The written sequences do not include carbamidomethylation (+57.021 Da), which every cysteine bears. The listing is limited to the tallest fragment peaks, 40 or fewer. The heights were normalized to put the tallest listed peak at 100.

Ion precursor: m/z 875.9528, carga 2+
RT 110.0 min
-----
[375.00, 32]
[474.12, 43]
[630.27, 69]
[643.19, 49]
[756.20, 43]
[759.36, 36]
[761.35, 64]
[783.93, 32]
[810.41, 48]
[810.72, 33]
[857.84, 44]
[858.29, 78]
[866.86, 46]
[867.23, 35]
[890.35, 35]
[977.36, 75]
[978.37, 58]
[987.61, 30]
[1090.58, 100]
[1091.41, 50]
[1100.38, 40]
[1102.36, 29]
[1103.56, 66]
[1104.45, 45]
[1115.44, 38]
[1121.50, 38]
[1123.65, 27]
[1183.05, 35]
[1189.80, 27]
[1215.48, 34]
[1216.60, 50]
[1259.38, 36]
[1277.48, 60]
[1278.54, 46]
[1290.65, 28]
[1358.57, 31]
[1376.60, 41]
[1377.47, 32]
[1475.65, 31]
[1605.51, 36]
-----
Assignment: SEMLTVLSEMGVVVEK - firm
Monoisotopic mass: 1749.8893 Da; Backbone bonds with an ion: 10 of 15; Residues the ladder does not order: S1-L4, G11-V12, E15-K16
Annotation:
* 375.00 = y3+
* 474.12 = y4+
* 630.27 = y6+
* 643.19 = b6-H2O+
* 761.35 = y7+
* 866.86 = p-H2O++
* 890.35 = y8+
* 977.36 = y9+
* 978.37 = y9+ isotope
* 1090.58 = y10+
* 1091.41 = y10+ isotope
* 1121.50 = b10+
* 1189.80 = y11+
* 1277.48 = b12+
* 1278.54 = b12+ isotope
* 1290.65 = y12+
* 1358.57 = b13-H2O+
* 1376.60 = b13+
* 1377.47 = b13+ isotope
* 1475.65 = b14+

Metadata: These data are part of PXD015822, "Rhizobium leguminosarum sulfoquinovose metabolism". Taxonomy: Rhizobium cf. leguminosarum. The proteins had been digested by trypsin. The peptide ions were fragmented by CID; the mass spectrometer was LTQ Orbitrap Elite. Fragment m/z values are accurate only to about 0.5.